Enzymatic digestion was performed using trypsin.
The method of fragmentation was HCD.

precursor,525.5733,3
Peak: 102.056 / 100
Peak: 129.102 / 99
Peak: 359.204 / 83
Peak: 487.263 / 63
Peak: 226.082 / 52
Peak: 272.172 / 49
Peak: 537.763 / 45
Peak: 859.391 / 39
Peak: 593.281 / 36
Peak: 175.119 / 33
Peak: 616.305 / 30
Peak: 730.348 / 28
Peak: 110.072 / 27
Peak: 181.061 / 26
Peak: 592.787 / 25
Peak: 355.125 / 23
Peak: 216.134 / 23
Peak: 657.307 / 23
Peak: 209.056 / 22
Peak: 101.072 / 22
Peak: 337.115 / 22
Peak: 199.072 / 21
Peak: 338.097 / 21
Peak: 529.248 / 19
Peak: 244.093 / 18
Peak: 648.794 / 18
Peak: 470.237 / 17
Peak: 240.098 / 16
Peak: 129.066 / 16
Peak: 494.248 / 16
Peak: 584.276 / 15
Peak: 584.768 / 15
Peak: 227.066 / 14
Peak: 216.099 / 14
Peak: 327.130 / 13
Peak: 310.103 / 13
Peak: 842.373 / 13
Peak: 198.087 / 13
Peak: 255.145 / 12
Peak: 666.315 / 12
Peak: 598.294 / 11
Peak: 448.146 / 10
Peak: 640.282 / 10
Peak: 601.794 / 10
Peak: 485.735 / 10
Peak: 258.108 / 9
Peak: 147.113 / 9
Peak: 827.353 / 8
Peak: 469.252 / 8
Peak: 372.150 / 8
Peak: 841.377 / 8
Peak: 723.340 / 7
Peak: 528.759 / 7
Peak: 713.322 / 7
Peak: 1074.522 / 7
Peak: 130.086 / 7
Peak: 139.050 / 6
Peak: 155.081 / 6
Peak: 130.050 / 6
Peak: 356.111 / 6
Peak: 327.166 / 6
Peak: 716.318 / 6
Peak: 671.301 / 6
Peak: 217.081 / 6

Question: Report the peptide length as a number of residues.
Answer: Residue count: 13.

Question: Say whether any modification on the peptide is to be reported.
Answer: The answer is no.

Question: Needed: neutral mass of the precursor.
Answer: From (m/z − 1.00728) × 3 we get 1573.698 Da.

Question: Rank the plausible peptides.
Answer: ENEQSKENEQSPR (secure)

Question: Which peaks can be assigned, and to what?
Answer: 175.119 y1 +R, 272.172 y2 +P, 359.204 y3 +S, 487.263 y4 +Q, 616.305 y5 +E, 730.348 y6 +N, 859.391 y7 +E, 494.248 y8²⁺ +K, 1074.522 y9 +S, 537.763 y9²⁺, 601.794 y10²⁺ +Q, 666.315 y11²⁺ +E, 723.340 y12²⁺ +N, 244.093 b2 +EN, 716.318 b6, 255.145 y2-NH3, 469.252 y4-H2O, 470.237 y4-NH3, 598.294 y5-H2O, 713.322 y6-NH3, 841.377 y7-H2O, 842.373 y7-NH3, 485.735 y8-NH3²⁺, 528.759 y9-H2O²⁺, 529.248 y9-NH3²⁺, 592.787 y10-H2O²⁺, 593.281 y10-NH3²⁺, 657.307 y11-H2O²⁺, 226.082 b2-H2O, 227.066 b2-NH3, 355.125 b3-H2O, 356.111 b3-NH3, 827.353 b7-H2O, 102.056 a1, 216.099 a2, 216.134 int(SK), 240.098 int(EQ-H2O), 258.108 int(EQ), 372.150 int(NEQ), 101.072 immonium Q

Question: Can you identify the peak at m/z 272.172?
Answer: That's y2 at m/z 272.172, in other words the last 2 residues (PR), charge 1+.